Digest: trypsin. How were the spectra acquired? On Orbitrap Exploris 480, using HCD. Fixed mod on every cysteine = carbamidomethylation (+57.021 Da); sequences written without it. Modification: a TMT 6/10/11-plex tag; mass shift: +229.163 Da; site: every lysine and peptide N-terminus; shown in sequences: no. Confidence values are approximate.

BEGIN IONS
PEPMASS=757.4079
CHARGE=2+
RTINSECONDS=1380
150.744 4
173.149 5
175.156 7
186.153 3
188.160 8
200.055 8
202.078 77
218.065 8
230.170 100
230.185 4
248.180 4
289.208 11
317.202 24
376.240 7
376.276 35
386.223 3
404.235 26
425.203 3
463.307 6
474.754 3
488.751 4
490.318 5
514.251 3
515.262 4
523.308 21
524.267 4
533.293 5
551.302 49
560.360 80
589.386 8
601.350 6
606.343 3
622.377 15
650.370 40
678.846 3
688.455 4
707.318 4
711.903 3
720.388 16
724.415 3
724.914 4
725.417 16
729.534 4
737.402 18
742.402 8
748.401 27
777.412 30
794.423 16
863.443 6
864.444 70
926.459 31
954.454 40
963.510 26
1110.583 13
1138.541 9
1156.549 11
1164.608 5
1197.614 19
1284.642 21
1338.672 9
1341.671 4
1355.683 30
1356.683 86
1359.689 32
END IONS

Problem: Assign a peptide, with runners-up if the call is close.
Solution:
* SSFVSGCPSK - 99%

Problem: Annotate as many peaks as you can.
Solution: {"whole tag": 230.17, "y3+": 560.36, "y6+": 864.44, "b3+": 551.30, "b4+": 650.37, "b7+": 954.45, "y1+": 376.28, "a7+": 926.46, "y5+": 777.41, "precursor-H2O++": 748.40, "b2+": 404.24, "y7+": 963.51, "b1+": 317.20, "a3+": 523.31, "y9+": 1197.61, "b5+": 737.40, "y4+": 720.39, "b6+": 794.42, "a4+": 622.38, "y8+": 1110.58, "a1+": 289.21, "b9+": 1138.54, "a2+": 376.24, "y2+": 463.31, "b3-H2O+": 533.29, "b2-H2O+": 386.22}

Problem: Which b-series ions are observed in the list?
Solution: b1, b2, b3, b4, b5, b6, b7 and b9.

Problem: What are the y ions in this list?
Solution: y1, y2, y3, y4, y5, y6, y7, y8 and y9.

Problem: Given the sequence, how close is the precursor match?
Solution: Referenced to the computed m/z of 757.4079, the error is 0.0 ppm.